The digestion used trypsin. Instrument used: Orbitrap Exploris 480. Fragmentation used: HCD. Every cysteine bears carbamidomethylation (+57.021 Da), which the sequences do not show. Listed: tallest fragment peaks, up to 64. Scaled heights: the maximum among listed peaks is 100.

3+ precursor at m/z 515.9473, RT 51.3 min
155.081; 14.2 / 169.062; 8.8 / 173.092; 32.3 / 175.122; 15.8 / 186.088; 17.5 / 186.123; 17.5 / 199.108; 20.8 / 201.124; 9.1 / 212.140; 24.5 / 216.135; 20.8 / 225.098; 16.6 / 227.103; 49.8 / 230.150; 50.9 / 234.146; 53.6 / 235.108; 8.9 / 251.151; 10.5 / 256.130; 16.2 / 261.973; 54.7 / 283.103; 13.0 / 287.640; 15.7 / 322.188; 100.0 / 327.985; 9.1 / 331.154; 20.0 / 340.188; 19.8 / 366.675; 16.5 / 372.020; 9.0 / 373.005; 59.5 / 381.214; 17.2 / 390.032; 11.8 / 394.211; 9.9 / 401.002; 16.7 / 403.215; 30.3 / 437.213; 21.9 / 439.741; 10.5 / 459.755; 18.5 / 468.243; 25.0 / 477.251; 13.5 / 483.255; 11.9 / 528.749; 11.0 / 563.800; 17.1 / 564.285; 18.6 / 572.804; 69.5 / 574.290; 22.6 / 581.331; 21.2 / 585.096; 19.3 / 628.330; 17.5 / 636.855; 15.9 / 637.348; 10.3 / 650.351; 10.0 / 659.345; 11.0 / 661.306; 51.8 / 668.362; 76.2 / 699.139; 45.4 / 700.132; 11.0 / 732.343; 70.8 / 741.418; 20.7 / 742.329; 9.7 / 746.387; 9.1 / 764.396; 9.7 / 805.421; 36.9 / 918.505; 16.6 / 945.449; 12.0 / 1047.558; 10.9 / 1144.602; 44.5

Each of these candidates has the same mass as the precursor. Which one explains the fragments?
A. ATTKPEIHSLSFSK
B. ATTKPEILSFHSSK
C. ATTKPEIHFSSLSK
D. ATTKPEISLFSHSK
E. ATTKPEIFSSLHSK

Answer: A, ATTKPEIHSLSFSK.

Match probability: 99%
Explained peaks: y6 (668.36), y10++ (572.80), y2 (234.15), int. TK (230.15), int. PE (227.10), y10 (1144.60), y7 (805.42), b2 (173.09), y7++ (403.22), y4 (468.24), int. TK-H2O (212.14), y5 (581.33), y2-H2O (216.14), int. PE-CO (199.11), b7 (741.42), int. PEI (340.19), y10-NH3++ (564.29), y8++ (459.76), b6 (628.33), y3 (381.21), y10-H2O++ (563.80), y8 (918.51), int. HS (225.10), b3-H2O (256.13), y11++ (636.86), b2-H2O (155.08), b9++ (483.26), y9 (1047.56), int. IH (251.15), b8++ (439.74), y6-H2O (650.35), y7-H2O++ (394.21), int. SL (201.12), int. SF (235.11)